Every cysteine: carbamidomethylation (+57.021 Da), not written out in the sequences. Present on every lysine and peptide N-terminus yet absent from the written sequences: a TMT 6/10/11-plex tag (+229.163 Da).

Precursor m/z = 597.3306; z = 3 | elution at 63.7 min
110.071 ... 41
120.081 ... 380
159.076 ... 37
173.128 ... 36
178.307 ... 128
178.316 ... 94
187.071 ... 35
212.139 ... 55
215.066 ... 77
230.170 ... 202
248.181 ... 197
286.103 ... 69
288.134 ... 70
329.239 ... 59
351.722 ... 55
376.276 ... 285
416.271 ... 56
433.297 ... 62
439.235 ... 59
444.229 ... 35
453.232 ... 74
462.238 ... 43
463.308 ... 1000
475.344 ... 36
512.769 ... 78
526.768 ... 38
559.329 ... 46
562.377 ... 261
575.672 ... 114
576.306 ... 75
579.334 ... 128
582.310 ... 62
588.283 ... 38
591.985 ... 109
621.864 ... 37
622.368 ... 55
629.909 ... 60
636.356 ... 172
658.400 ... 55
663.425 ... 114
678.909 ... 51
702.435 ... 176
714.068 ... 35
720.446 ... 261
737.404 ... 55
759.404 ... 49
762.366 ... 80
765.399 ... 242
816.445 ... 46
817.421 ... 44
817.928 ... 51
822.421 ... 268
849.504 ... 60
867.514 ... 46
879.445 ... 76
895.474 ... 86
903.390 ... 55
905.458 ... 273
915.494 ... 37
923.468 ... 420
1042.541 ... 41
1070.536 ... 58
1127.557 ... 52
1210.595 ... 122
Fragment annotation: 463.308 = y2+, 923.468 = b7+, 120.081 = Imm-F, 376.276 = y1+, 905.458 = b7-H2O+, 822.421 = b6+, 720.446 = y5+, 562.377 = y3+, 765.399 = b5+, 230.170 = intact tag, 702.435 = y5-H2O+, 636.356 = b4+, 579.334 = b3+, 1210.595 = b10-H2O+, 663.425 = y4+, 895.474 = a7+, 849.504 = y6-H2O+, 329.239 = b1+, 1070.536 = b8+, 416.271 = b2+, 737.404 = a5+, 351.722 = y5-H2O++, 1127.557 = b9+, 867.514 = y6+, 1042.541 = a8+, 159.076 = internal GT, 187.071 = internal GE
Putative IDs:
- VSYGEGTFGTVSK (confidence 0.99)
Molecular formula: C75[13C]8H130N16[15N]2O25
Monoisotopic mass: 1788.9664 Da
Intensity explained: 68%
Bond coverage: 12 of 12
Observed mass: 1788.970 Da
Order not shown by the fragments: none

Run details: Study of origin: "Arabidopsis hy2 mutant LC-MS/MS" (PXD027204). The sample derives from Arabidopsis thaliana. Sample details: strain: Col-4; material: seedlings; genotype: wild type; medium: half-strength Murashige and Skoog, 1% sucrose, agar; fraction: 5. Proteins were subjected to digestion with trypsin. Data were collected with HCD fragmentation on Orbitrap Fusion Lumos.